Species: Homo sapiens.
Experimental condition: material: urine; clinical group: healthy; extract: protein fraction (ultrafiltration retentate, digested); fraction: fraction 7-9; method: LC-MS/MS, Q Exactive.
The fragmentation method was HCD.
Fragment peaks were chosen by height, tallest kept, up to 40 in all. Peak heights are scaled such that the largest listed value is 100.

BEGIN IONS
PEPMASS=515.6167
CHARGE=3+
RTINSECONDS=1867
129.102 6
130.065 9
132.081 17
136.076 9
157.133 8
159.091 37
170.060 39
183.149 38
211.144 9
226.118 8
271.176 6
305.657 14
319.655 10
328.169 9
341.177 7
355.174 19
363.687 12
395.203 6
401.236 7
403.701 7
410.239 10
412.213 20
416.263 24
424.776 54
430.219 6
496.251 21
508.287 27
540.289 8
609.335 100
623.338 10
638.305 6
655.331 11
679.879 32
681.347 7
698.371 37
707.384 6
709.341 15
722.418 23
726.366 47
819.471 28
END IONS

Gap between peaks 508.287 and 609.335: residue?
It works out to 101.048, which fits threonine (T) (residue mass 101.048).

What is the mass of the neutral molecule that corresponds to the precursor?
1543.828 Da, obtained as 3 × (m/z − 1.00728).

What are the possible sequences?
  WSRPQAPITGYRI (confident)

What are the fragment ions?
508.287 is y4+, 609.335 is y5+, 722.418 is y6+, 819.471 is y7+, 410.239 is y7++, 679.879 is y12++, 430.219 is b3+, 655.331 is b5+, 328.169 is b5++, 726.366 is b6+, 363.687 is b6++, 412.213 is b7++, 271.176 is y2-NH3+, 401.236 is y7-H2O++, 638.305 is b5-NH3+, 319.655 is b5-NH3++, 709.341 is b6-NH3+, 355.174 is b6-NH3++, 403.701 is b7-NH3++, 698.371 is b12-H2O++, 183.149 is int(PI-CO), 211.144 is int(PI), 226.118 is int(PQ), 136.076 is imm(Y), 159.091 is imm(W)

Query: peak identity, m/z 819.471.
That's y7+ at m/z 819.471, in other words the last 7 residues (PITGYRI), charge 1+.

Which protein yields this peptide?
Fibronectin (FN1, P02751), residues 831 to 843.

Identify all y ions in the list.
y4, y5, y6, y7 and y12.

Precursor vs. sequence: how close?
theoretical_mz=515.6159; error=+1.5 ppm.